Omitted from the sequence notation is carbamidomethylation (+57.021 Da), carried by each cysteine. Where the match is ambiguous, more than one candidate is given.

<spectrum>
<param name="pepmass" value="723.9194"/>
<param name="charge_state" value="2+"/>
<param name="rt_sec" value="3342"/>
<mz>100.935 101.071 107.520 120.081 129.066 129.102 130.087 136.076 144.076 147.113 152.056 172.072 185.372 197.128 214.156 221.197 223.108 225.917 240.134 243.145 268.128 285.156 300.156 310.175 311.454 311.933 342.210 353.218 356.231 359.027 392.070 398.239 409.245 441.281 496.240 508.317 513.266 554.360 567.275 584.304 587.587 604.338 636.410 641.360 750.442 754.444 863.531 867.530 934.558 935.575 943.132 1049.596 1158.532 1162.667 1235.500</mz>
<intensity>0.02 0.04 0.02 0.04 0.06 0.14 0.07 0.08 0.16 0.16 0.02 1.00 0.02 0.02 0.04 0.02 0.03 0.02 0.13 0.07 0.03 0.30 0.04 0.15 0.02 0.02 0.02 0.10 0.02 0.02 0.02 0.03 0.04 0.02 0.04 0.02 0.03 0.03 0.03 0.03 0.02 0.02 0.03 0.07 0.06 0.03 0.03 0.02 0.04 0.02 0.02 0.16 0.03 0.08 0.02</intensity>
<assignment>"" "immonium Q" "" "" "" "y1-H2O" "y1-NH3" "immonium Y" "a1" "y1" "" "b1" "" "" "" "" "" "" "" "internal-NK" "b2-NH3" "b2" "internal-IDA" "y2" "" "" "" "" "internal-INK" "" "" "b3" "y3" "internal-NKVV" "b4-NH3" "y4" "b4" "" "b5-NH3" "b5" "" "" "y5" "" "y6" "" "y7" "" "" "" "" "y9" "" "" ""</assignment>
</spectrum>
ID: (carb)-QIIDAINKVVYK (almost certain)
Modified residues: carbamylation on the N-terminus; Mass error: +0.0 ppm; Share of listed intensity explained: 73%; Protein match: Collagen alpha-3(VI) chain (COL6A3, P12111); Residues: 1701-1712; Species: Homo sapiens; Neutral mass: 1445.824 Da

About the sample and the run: The sample under study is from Homo sapiens. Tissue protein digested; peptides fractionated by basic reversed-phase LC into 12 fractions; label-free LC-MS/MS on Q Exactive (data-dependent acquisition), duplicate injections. Proteins were subjected to digestion with trypsin. Note that fragmentation was by HCD.